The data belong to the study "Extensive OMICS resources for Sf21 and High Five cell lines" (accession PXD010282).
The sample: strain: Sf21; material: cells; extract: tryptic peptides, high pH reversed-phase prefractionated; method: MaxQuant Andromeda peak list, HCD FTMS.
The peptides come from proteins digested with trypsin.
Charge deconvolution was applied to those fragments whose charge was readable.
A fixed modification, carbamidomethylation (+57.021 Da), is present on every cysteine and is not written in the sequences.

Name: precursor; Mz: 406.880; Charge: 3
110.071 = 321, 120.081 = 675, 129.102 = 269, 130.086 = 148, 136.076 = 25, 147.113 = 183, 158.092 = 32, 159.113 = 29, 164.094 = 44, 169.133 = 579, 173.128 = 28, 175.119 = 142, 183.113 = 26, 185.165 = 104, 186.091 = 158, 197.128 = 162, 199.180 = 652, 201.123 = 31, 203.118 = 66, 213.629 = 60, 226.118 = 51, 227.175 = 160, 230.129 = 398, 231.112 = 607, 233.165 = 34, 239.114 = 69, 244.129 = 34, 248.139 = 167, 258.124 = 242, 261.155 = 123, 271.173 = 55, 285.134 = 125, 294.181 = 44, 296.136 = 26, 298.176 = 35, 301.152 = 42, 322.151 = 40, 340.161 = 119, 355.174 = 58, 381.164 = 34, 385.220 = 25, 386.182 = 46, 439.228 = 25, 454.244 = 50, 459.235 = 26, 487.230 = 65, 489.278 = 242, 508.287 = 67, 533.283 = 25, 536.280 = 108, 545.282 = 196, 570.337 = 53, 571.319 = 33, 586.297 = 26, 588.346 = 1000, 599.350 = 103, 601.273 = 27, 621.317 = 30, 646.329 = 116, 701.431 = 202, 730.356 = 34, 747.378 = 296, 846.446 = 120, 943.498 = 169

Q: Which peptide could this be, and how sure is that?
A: QFPVTTHFNK - 99%

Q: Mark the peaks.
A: 110.071 imm H | 120.081 imm F | 129.102 y1-H2O | 130.086 y1-NH3 | 147.113 y1 | 244.129 y2-NH3 | 248.139 a2 | 258.124 b2-H2O | 261.155 y2 | 298.176 internal PVT | 322.151 internal TTH-H2O | 340.161 internal TTH | 355.174 b3-H2O | 386.182 internal THF | 439.228 internal VTTH | 454.244 b4-H2O | 487.230 internal TTHF | 536.280 internal PVTTH | 545.282 y4 | 646.329 y5 | 730.356 y6-NH3 | 747.378 y6 | 846.446 y7 | 943.498 y8